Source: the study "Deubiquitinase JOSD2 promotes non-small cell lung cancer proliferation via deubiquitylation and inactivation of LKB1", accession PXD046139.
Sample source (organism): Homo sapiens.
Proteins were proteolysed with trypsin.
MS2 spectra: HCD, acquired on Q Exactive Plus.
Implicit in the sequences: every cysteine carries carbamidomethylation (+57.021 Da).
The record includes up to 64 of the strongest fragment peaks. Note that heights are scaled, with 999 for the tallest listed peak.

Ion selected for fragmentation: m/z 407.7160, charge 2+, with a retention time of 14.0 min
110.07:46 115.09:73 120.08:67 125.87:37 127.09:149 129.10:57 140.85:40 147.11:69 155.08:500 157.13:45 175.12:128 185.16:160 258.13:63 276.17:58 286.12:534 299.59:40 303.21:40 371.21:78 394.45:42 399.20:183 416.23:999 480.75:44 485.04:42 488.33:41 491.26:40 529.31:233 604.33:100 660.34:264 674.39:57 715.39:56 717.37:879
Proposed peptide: PGMLPGSR (99%)
Modifications: none | Error: +0.9 ppm | Bond coverage: 5 of 7 | Protein match: SWI/SNF-related matrix-associated actin-dependent regulator of chromatin subfamily D member 1 (SMARCD1, Q96GM5) | Location: 61-68 | Organism: Homo sapiens | Measured neutral mass: 813.417 Da | Residues the ladder does not order: P5-S7
Peak labels:
416.23: y4+
717.37: y7+
286.12: b3+
155.08: b2+
660.34: y6+
529.31: y5+
399.20: b4+
127.09: a2+
175.12: y1+
371.21: a4+
258.13: a3+